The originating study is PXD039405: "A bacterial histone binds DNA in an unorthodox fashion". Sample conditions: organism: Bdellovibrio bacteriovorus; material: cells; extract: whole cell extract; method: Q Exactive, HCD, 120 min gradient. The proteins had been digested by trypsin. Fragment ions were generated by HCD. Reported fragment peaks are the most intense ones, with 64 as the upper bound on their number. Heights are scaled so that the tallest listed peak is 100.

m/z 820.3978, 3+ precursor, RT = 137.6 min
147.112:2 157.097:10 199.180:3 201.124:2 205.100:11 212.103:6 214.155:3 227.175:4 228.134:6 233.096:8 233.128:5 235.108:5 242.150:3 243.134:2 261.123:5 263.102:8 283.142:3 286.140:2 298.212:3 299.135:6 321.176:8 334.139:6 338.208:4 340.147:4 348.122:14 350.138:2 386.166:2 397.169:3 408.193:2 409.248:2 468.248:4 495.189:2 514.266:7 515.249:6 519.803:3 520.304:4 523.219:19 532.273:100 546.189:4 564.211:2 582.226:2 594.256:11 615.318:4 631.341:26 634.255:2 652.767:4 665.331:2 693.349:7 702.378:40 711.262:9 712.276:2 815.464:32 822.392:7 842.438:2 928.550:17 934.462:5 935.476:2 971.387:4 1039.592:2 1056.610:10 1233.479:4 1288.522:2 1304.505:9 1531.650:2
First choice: TMDFSEPYFDAVQLIAVPNSSK [confident]
Mods: none
Calculated monoisotopic mass: 2458.1726 Da
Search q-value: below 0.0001
From protein: Glutamine transport system substrate-binding protein (glnH, Q6MPM3)
Location: 113-134
Stretches of unproven order: T1-M2, P7-Y8, F9-D10, P18-N19
Annotated peaks: 532.273 is y5; 702.378 is y7; 815.464 is y8; 631.341 is y6; 523.219 is int. PYFD; 928.550 is y9; 348.122 is b3; 205.100 is a2; 594.256 is int. PYFDA; 1056.610 is y10; 711.262 is b6; 1304.505 is b11; 233.096 is b2; 321.176 is y3; 263.102 is int. DF; 514.266 is y5-H2O; 334.139 is int. FDA; 515.249 is y5-NH3; 299.135 is int. PNS; 228.134 is int. VQ; 212.103 is int. PN; 261.123 is int. PY; 233.128 is int. PY-CO; 235.108 is int. FS; 971.387 is b8; 520.304 is y10-H2O(2+) iso1; 1233.479 is b10; 227.175 is int. LI; 214.155 is int. QL-CO; 519.803 is y10-H2O(2+); 298.212 is int. LIA; 242.150 is int. QL; 199.180 is int. LI-CO; 564.211 is b5-H2O; 147.112 is y1; 1039.592 is y10-NH3; 286.140 is int. DAV; 582.226 is b5; 408.193 is int. PYF; 386.166 is int. PNSS; 1531.650 is b13; 495.189 is b4